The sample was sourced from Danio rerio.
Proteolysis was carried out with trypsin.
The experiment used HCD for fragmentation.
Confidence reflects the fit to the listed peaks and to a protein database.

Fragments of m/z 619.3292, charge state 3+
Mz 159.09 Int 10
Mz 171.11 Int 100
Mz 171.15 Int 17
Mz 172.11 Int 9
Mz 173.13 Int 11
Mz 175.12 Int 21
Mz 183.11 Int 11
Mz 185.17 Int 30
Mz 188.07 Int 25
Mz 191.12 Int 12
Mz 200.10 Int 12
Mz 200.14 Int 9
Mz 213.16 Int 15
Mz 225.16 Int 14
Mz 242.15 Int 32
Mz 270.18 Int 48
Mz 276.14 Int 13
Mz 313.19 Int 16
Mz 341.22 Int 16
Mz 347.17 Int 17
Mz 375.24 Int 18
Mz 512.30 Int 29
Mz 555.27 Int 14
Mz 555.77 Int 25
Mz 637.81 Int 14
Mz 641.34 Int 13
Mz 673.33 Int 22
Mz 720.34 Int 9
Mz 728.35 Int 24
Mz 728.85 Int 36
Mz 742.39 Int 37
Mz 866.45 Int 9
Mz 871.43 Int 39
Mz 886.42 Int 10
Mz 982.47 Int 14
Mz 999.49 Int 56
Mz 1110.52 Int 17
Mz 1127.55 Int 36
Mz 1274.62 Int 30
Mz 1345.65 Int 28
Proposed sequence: AVVLQAFQQETEHTVR
Confidence: 99%
Elemental formula: C81H130N24O26; Theoretical neutral mass: 1854.9588 Da; Precursor error: +3.7 ppm; Intensity explained: 85%; Source protein: Importin-4 isoform X1 (ipo4, A0AC58IRC5)
Marked peaks: 171.11: b2, 172.11: internal QA-CO, 175.12: y1, 185.17: internal VL-CO, 200.10: internal QA, 213.16: internal VL, 242.15: internal LQ, 270.18: b3, 276.14: internal FQ, 313.19: internal LQA, 341.22: internal VLQ, 347.17: internal QAF, 375.24: y3, 512.30: y4, 555.27: y9-H2O++, 555.77: y9-NH3++, 637.81: y10++, 641.34: y5, 673.33: y11++, 728.35: y12-H2O++, 728.85: y12-NH3++, 742.39: y6, 871.43: y7, 982.47: y8-NH3, 999.49: y8, 1110.52: y9-NH3, 1127.55: y9, 1274.62: y10, 1345.65: y11